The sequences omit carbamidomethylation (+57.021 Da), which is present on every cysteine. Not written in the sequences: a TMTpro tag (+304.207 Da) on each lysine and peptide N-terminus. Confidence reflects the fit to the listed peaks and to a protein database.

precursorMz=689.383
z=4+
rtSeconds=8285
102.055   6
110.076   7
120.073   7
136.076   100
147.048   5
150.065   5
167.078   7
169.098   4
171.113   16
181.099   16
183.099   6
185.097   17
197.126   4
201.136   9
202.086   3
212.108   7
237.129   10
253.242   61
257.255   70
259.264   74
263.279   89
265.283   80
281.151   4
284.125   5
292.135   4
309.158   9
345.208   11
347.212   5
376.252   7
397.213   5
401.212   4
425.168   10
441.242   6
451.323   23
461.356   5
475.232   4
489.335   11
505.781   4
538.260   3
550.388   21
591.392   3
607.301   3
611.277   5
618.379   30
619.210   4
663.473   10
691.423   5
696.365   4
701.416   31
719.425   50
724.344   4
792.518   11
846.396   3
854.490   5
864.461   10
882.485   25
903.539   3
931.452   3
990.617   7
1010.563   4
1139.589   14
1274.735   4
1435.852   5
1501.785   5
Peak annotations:
ion	m/z
y1 +K	451.32
y2 +V	550.39
y3 +L	663.47
y4 +E	792.52
y6 +PT	990.62
b1 +A	376.25
b2 +I	489.34
b3 +E	618.38
b4 +T	719.43
b5 +Y	882.49
b6 +Q	1010.56
b7 +E	1139.59
y14-NH3²⁺	864.46
b4-H2O	701.42
a5	854.49
int(PDA)	284.13
imm E	102.06
imm Y	136.08
Peptide call: AIETYQEAASLPDAPTELVK 0.99
Formula: C111[13C]14H202N24[15N]4O40
Theoretical neutral mass: 2753.4984 Da
Share of listed intensity explained: 37%
Bonds covered: 12 of 19

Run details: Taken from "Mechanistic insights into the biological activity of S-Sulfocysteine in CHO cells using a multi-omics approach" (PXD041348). Taxonomy: Cricetulus griseus. Conditions of this sample: run type: fraction series; strain: CHO-K1 GS; material: cells; extract: tryptic peptides, high pH reversed-phase fraction; fraction: fraction 2. Digestion protease: trypsin. What were the spectra measured on? timsTOF Pro.